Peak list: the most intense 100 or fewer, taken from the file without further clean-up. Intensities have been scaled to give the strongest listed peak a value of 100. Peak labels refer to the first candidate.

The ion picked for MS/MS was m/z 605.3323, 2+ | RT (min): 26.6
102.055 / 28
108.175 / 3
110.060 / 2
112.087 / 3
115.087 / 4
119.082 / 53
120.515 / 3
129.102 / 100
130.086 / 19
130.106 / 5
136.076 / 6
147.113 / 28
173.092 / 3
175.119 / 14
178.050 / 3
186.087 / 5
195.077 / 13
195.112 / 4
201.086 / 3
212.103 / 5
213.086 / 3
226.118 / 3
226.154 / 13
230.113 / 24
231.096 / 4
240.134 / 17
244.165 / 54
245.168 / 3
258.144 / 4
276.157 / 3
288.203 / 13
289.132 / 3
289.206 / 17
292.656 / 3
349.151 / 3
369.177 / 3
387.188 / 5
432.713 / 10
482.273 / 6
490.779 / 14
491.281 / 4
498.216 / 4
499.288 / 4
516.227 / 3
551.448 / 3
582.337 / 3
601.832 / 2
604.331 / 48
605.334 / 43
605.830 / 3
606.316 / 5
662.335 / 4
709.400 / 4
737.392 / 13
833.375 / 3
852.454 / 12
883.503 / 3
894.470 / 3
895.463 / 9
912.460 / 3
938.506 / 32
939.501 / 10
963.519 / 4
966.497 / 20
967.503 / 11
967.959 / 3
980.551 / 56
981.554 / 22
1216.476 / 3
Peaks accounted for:
- y1 +K, 147.113
- y2 +P, 244.165
- y5 +PSA, 499.288
- y8 +VRE, 883.503
- y9 +P, 980.551
- y9++, 490.779
- b2 +TQ, 230.113
- b5 +PVR, 582.337
- b8 +EPS, 895.463
- b9 +A, 966.497
- y1-H2O, 129.102
- y1-NH3, 130.086
- y2-H2O, 226.154
- y9-NH3, 963.519
- y9-NH3++, 482.273
- b2-H2O, 212.103
- b2-NH3, 213.086
- a9, 938.506
- precursor++, 605.334
- E immonium, 102.055
- R-NH3 immonium, 112.087
- y1-H2O isotope, 130.106
- y2 isotope, 245.168
- y9++ isotope, 491.281
- precursor++ isotope, 605.830
- a9 isotope, 939.501
- b9 isotope, 967.503
- y9 isotope, 981.554
Candidate peptides:
1) TQPVREPSAPK | 99%
Elemental formula: C52H88N16O17; Precursor error: -1.1 ppm; Backbone bonds with an ion: 7 of 10; Source protein: Neural cell adhesion molecule 1 (Ncam1, P13595); Position in protein: 596-606; Protein's organism: Mus musculus; Precursor neutral mass: 1208.650 Da

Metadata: Species of origin: Mus musculus. Recorded for this sample: strain: C57BL/6J; material: hippocampus; time: 7 days after status epilepticus induction. The protease here was trypsin. Acquisition was done on Q Exactive.